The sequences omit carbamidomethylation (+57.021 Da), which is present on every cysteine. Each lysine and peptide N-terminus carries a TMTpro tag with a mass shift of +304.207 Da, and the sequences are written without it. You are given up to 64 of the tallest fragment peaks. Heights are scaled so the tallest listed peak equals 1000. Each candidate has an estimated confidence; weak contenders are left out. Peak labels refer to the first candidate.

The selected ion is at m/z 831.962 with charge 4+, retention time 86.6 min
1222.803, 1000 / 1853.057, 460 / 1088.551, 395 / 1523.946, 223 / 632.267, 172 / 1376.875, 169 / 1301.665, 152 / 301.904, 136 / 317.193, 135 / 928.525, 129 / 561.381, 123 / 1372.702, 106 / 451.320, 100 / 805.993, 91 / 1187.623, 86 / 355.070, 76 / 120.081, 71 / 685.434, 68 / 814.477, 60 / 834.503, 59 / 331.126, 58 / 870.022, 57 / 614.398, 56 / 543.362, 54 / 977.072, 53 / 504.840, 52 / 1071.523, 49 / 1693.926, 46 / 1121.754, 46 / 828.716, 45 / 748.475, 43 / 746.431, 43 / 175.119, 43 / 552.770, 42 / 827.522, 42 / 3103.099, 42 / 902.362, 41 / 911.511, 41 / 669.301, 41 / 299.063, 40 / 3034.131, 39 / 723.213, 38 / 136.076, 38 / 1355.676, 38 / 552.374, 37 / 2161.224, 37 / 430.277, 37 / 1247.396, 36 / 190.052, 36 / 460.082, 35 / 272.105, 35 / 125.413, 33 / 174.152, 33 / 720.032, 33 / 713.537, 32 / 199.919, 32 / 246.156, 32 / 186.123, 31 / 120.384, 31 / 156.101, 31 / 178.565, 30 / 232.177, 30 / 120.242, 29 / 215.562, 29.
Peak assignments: immonium F (120.081) | y1 (175.119) | y2 (246.156) | y3 (317.193) | internal SGAD (331.126) | y4 (430.277) | b4++ (504.840) | y5 (543.362) | b5-H2O++ (552.374) | b5++ (561.381) | y6 (614.398) | y7 (685.434) | b10++ (805.993) | y8 (814.477) | b11++ (834.503) | b12++ (870.022) | y9 (928.525) | b14++ (977.072) | y10-NH3 (1071.523) | y10 (1088.551) | b5 (1121.754) | y11 (1187.623) | b6 (1222.803) | y12 (1301.665) | y13-NH3 (1355.676) | y13 (1372.702) | b8 (1376.875) | b9 (1523.946)
Proposed sequence: KLASLTPGFSGADVANVCNEAALIAAR
Probability correct: 99%
Mods: only the fixed ones | Calculated monoisotopic mass: 3323.8157 Da | Observed mass: 3323.819 Da | Residues the ladder does not order: K1-S4, P7-G8, D13-V14

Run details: H1299 cells infected with SARS-CoV or SARS-CoV-2 or uninfected; TMT-labelled proteome and phosphopeptide-enriched samples analysed on a Q Exactive HF-X; reanalysed with MaxQuant. Digestion: trypsin. The peptides were measured on Q Exactive HF-X.